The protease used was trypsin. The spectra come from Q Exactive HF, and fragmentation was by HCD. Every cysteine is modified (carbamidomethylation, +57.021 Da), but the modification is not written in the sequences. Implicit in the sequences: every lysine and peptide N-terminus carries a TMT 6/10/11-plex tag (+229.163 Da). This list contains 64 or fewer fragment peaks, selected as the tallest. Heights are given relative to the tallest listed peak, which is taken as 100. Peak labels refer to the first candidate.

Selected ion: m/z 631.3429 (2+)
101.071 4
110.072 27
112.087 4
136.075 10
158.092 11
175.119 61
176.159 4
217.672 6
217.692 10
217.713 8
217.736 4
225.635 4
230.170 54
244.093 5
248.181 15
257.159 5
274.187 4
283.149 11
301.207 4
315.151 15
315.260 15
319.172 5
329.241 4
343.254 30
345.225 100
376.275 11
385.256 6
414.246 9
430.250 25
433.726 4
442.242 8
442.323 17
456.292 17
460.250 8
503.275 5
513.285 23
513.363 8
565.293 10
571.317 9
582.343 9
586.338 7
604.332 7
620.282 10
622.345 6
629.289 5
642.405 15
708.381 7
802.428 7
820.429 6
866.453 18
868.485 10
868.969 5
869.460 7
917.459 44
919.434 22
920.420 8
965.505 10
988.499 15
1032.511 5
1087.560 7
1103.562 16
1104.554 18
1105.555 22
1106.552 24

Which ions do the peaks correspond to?
175.12: y1
274.19: y2
345.23: y3
460.25: y4
620.28: y5
919.43: y8
343.25: b1
442.32: b2
513.36: b3
642.41: b4
802.43: b5
917.46: b6
988.50: b7
1087.56: b8
158.09: y1-NH3
257.16: y2-NH3
442.24: y4-H2O
315.26: a1
622.35: prec-H2O^2
112.09: imm. R-NH3
230.17: tag ion

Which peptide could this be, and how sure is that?
IVAECN[+0.9840]AVR (0.99)

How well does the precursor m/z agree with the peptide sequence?
With a calculated m/z of 631.3422, the error comes to +1.1 ppm.

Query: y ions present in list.
y1, y2, y3, y4, y5 and y8.

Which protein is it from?
Catenin alpha-2 (Ctnna2, A0ABK0LFY4), residues 344 to 352; number of other genes with the same peptide: 2.